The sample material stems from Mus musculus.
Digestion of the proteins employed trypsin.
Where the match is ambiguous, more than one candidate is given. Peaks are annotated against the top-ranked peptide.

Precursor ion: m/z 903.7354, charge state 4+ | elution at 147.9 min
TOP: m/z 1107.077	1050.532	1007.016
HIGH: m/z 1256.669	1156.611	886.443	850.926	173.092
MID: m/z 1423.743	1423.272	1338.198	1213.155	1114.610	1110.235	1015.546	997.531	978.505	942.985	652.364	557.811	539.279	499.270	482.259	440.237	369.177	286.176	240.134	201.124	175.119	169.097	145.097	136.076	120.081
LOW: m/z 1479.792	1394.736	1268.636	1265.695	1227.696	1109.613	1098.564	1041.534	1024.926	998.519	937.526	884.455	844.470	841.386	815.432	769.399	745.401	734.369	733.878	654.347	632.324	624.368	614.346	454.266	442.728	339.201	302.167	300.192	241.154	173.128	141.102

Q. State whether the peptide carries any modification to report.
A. Negative.

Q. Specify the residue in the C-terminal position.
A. Arginine, written R.

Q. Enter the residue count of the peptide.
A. Residues: 36.

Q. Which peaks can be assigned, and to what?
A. [(136.08, "imm(Y)"), (141.10, "internal PA-CO"), (145.10, "a2"), (169.10, "internal PA"), (173.09, "b2"), (173.13, "internal SL-CO"), (175.12, "y1"), (201.12, "internal SL"), (240.13, "internal PAA"), (286.18, "b3"), (300.19, "internal SLV"), (369.18, "internal PAAE"), (440.24, "y4"), (454.27, "b5"), (482.26, "internal PAAEL"), (539.28, "internal PAAELG"), (654.35, "b7"), (733.88, "y14 2+"), (769.40, "y15 2+"), (841.39, "y8"), (850.93, "y16 2+"), (886.44, "y17 2+"), (937.53, "b10"), (942.99, "y18 2+"), (978.51, "y19 2+"), (1007.02, "y20 2+"), (1041.53, "y21-H2O 2+"), (1050.53, "y21 2+"), (1098.56, "y22-NH3 2+"), (1107.08, "y22 2+"), (1156.61, "y23 2+"), (1213.16, "y24 2+"), (1256.67, "y25 2+"), (1338.20, "y26 2+"), (1394.74, "y27 2+"), (1479.79, "y29 2+")]

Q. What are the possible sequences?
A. TALPAAELGLYSLVLSGALAYAGRGLLEASQDGAHR (confidence 99%)

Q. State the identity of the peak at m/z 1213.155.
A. m/z 1213.155 is y24 2+: the last 24 residues (LVLSGALAYAGRGLLEASQDGAHR), charge 2+.

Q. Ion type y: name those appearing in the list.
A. y1, y4, y8, y14, y15, y16, y17, y18, y19, y20, y21, y22, y23, y24, y25, y26, y27 and y29.

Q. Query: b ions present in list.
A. b2, b3, b5, b7 and b10.

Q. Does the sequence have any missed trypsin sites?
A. 1, located after R24.